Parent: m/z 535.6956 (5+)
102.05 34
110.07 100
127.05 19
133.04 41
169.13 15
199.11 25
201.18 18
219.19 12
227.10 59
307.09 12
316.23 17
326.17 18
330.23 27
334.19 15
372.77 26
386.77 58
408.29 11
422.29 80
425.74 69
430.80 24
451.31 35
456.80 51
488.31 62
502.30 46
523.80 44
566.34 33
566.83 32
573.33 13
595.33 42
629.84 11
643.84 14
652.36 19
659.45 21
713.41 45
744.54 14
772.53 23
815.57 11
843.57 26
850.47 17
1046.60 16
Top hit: [+304.2054]-RVVIAC[+57.0215]EGNPEVPVHFDK[+304.2054] (high)
Modified residues: an iTRAQ 8-plex tag on the N-terminus, carbamidomethylation on C6 and an iTRAQ 8-plex tag on K18 | Molecular formula: C105[13C]14H192N32[15N]2O33S | Calculated mass: 2673.4522 Da | Mass error: -4.0 ppm | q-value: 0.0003 | From protein: Ribonuclease 4 (RNASE4, A0A452E4F5) | Species: Capra hircus | Stretches of unproven order: R1-V3, P10-E11, P13-V14
Fragment ions: 110.07 is imm. H, 422.29 is b5++, 425.74 is y4++, 227.10 is int(PE), 386.77 is b4++, 502.30 is b6++, 713.41 is y3, 523.80 is y6++, 595.33 is b8++, 133.04 is imm. C(cam), 451.31 is y1, 102.05 is imm. E, 566.34 is y2, 566.83 is b7++, 330.23 is b3++, 843.57 is b5, 199.11 is int(PE-CO), 772.53 is b4, 659.45 is b3, 652.36 is b9++, 326.17 is int(PEV), 850.47 is y4, 1046.60 is y6, 334.19 is int(PVH), 744.54 is a4, 643.84 is b9-NH3++, 573.33 is y7++, 815.57 is a5

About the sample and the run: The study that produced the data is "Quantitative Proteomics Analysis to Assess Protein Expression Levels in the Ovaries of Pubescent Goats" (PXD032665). Source species: Capra hircus. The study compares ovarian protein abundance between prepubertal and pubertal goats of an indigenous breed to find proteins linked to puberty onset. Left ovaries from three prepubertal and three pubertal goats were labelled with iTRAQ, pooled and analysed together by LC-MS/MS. Recorded for this sample: strain: Anhui white goat; material: ovary; itraq mix: prepubertal and pubertal ovaries. Proteins were proteolysed with trypsin. The spectra were recorded on Q Exactive HF.